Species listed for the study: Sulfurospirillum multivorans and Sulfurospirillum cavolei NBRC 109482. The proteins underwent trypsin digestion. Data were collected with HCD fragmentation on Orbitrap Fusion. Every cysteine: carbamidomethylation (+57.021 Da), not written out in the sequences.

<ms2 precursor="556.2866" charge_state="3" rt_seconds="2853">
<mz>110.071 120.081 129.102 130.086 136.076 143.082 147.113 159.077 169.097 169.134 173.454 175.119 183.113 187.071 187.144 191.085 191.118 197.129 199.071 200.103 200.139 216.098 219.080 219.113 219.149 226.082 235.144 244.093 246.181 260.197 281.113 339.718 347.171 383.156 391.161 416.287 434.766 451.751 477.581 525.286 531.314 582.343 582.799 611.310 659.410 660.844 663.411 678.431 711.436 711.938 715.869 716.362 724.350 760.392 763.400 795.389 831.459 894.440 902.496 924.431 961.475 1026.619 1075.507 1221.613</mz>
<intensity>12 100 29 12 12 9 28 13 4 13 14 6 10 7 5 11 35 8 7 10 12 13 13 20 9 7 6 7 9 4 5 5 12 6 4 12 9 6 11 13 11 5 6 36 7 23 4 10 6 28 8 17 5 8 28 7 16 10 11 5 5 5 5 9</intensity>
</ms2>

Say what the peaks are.
* 147.113 = y1 +K
* 246.181 = y2 +V
* 416.287 = y4 +GL
* 531.314 = y5 +N(deam)
* 659.410 = y6 +K
* 831.459 = y8 +GD
* 902.496 = y9 +A
* 451.751 = y9 2+
* 525.286 = y10 2+ +F
* 582.799 = y11 2+ +D
* 1221.613 = y12 +G
* 611.310 = y12 2+
* 660.844 = y13 2+ +V
* 760.392 = y15 2+ +AQ
* 219.113 = b2 +FA
* 347.171 = b3 +Q
* 129.102 = y1-H2O
* 130.086 = y1-NH3
* 715.869 = y14-H2O 2+
* 716.362 = y14-NH3 2+
* 191.118 = a2
* 200.103 = int. AQ
* 244.093 = int. AGD
* 391.161 = int. GDFA
* 120.081 = immonium F

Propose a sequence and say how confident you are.
FAQVGDFAGDKN(deam)GLVK
Probability correct: 99%

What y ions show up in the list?
y1, y2, y4, y5, y6, y8, y9, y10, y11, y12, y13 and y15.